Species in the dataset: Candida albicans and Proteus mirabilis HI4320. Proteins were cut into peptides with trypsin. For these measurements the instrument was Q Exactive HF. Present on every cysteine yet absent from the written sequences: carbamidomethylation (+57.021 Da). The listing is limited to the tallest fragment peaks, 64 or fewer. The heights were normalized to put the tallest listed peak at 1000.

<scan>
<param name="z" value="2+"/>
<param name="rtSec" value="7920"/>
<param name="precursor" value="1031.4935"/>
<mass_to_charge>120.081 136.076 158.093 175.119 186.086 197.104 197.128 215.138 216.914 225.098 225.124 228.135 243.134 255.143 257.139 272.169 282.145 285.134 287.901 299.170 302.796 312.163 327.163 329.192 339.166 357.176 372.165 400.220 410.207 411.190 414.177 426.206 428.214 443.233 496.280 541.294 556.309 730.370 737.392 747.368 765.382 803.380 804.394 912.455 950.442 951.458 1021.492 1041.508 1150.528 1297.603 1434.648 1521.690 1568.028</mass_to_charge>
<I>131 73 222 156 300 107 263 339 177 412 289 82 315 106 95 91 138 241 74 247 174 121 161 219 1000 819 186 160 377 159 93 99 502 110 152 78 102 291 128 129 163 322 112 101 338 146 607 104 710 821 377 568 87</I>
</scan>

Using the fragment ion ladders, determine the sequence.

In neutral form, the 2+ precursor at m/z 1031.4935 has a mass of 2060.972 Da.

y-ion ladder, read starting at the C-terminus, from H2O plus a proton (19.018):
y1 175.119: +156.101 = R
y2 272.169: +97.050 = P
y3 329.192: +57.023 = G
y4 443.233: +114.041 = N
y ion 803.380: +360.147 = a gap (residues unknown)
y ion 950.442: +147.062 = F
y ion 1021.492: +71.050 = A
y ion 1150.528: +129.036 = E
y ion 1297.603: +147.075 = F
y ion 1434.648: +137.045 = H
y ion 1521.690: +87.042 = S
What remains between the final y ion and the whole peptide (MH+)? 540.29 = a gap (residues unknown)

From the N-terminus, the b series, with one proton (1.007) as its origin:
b2 243.134: +242.127 = a gap that could be E + L/I, or K + N
b3 357.176: +114.042 = N
b4 428.214: +71.038 = A
b5 541.294: +113.080 = L/I
b7 765.382: +224.088 = a gap that could be H + S
b8 912.455: +147.073 = F
b9 1041.508: +129.053 = E

Result: <242.127>NALSHFEAF<360.147>NGPR, incomplete where a mass is shown. L is written for L/I.

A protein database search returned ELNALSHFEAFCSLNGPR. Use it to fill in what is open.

242.127 Da is EL, whose residues add up to 242.127.
360.147 Da is C(cam)SL, whose residues add up to 360.147.
Its calculated mass is 2060.974 Da, and the precursor gives 2060.972.

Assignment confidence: 0.99
Ions assigned: Imm-F = 120.081, y1-NH3 = 158.093, y1 = 175.119, internal NA = 186.086, internal SH-CO = 197.104, a2 = 215.138, internal SH = 225.098, b2-H2O = 225.124, internal LN = 228.135, b2 = 243.134, y2-NH3 = 255.143, internal HF-CO = 257.139, y2 = 272.169, internal HF = 285.134, internal LNA = 299.170, y3-NH3 = 312.163, y3 = 329.192, b3-H2O = 339.166, b3 = 357.176, internal SHF = 372.165, a4 = 400.220, b4-H2O = 410.207, b4-NH3 = 411.190, internal HFE = 414.177, y4-NH3 = 426.206, b4 = 428.214, y4 = 443.233, b5 = 541.294, a7 = 737.392, b7-H2O = 747.368, b7 = 765.382, y7 = 803.380, b8 = 912.455, y8 = 950.442, y9 = 1021.492, b9 = 1041.508, y10 = 1150.528, y11 = 1297.603, y12 = 1434.648, y13 = 1521.690